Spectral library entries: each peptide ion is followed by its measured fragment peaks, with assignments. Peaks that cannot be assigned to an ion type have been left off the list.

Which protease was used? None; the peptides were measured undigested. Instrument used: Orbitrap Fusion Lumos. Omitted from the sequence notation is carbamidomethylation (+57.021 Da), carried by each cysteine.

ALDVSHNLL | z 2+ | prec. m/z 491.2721
110.071:0.084 (imm. H);
132.102:0.123 (y1);
157.133:1.000 (a2);
185.128:0.284 (b2);
187.107:0.071 (internal VS);
201.123:0.032 (internal LD-CO);
225.098:0.079 (internal SH);
229.118:0.055 (internal LD);
252.108:0.042 (internal HN);
300.154:0.167 (b3);
339.139:0.094 (internal SHN);
438.211:0.031 (internal VSHN);
439.191:0.161 (internal DVSH);
452.225:0.065 (internal SHNL);
479.261:0.053 (y4-NH3);
496.285:0.128 (y4);
583.318:0.191 (y5);
623.310:0.036 (b6);
665.354:0.051 (y6-NH3);
682.392:0.066 (y6);
737.350:0.133 (b7);
779.407:0.075 (y7-H2O);
780.386:0.169 (y7-NH3);
797.413:0.744 (y7);
850.444:0.150 (b8)
Match probability: 99%

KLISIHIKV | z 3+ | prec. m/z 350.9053
110.071:0.677 (imm. H);
118.086:0.099 (y1);
225.158:0.130 (b2-NH3);
229.153:0.082 (y2-NH3);
242.185:0.156 (b2);
246.180:0.237 (y2);
248.665:0.102 (y4 2+);
314.206:0.050 (internal LIS);
320.171:0.154 (internal SIH-H2O);
338.181:1.000 (internal SIH);
338.209:0.055 (b6-NH3 2+);
338.242:0.052 (b3-NH3);
359.263:0.076 (y3);
364.232:0.066 (internal IHI);
379.245:0.060 (internal HIK);
425.272:0.054 (b4-NH3);
451.264:0.679 (internal ISIH);
496.323:0.205 (y4);
538.359:0.098 (b5-NH3);
609.408:0.082 (y5);
696.438:0.510 (y6);
809.522:0.067 (y7)
Match probability: 99%

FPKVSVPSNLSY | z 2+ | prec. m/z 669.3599
120.081:0.249 (imm. F);
136.075:0.172 (imm. Y);
173.128:0.053 (internal LS-CO);
182.080:0.295 (y1);
201.122:0.061 (internal LS);
217.133:0.067 (a2);
226.154:0.086 (internal PK);
228.133:0.061 (internal NL);
269.112:0.543 (y2);
299.134:0.142 (internal PSN);
412.217:0.133 (internal PSNL);
454.277:0.052 (b4-H2O);
472.291:0.094 (b4);
499.250:0.118 (internal PSNLS);
511.323:0.137 (internal PKVSV);
559.320:0.084 (b5);
570.309:0.062 (b11-NH3 2+);
630.395:0.075 (a6);
640.381:0.246 (b6-H2O);
658.390:0.749 (b6);
680.319:0.245 (y6);
824.463:0.069 (b8-H2O);
842.473:0.097 (b8);
938.505:0.354 (b9-H2O);
956.515:1.000 (b9);
1041.606:0.288 (a10);
1069.594:0.530 (b10);
1156.633:0.101 (b11)
Match probability: 99%

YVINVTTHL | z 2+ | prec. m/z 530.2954
110.071:0.051 (imm. H);
136.076:0.440 (imm. Y);
214.118:0.024 (internal NV);
228.134:0.061 (internal IN);
235.144:0.794 (a2);
239.113:0.028 (internal TH);
263.138:0.356 (b2);
269.160:0.252 (y2);
327.202:0.033 (internal VIN);
340.161:0.025 (internal TTH);
370.207:0.126 (y3);
462.270:0.034 (a4);
471.255:0.203 (y4);
490.266:0.021 (b4);
570.323:0.158 (y5);
666.356:0.084 (y6-H2O);
667.341:0.066 (y6-NH3);
684.366:0.494 (y6);
779.442:0.063 (y7-H2O);
797.450:1.000 (y7);
896.519:0.133 (y8)
Match probability: 99%

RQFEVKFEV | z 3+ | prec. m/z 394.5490
102.055:0.157 (imm. E);
118.086:0.148 (y1);
120.080:1.000 (imm. F);
229.118:0.070 (y2-H2O);
257.171:0.146 (a2);
268.140:0.053 (b2-NH3);
285.166:0.463 (b2);
376.188:0.058 (y3-H2O);
404.239:0.279 (a3);
432.234:0.359 (b3);
468.258:0.103 (b7 2+);
504.278:0.078 (y4-H2O);
522.292:0.106 (y4);
532.780:0.100 (b8 2+);
533.282:0.147 (a4);
561.276:0.519 (b4);
621.363:0.055 (y5);
632.350:0.090 (a5);
660.343:0.369 (b5);
788.441:0.089 (b6);
917.497:0.211 (b7-H2O)
Match probability: 99%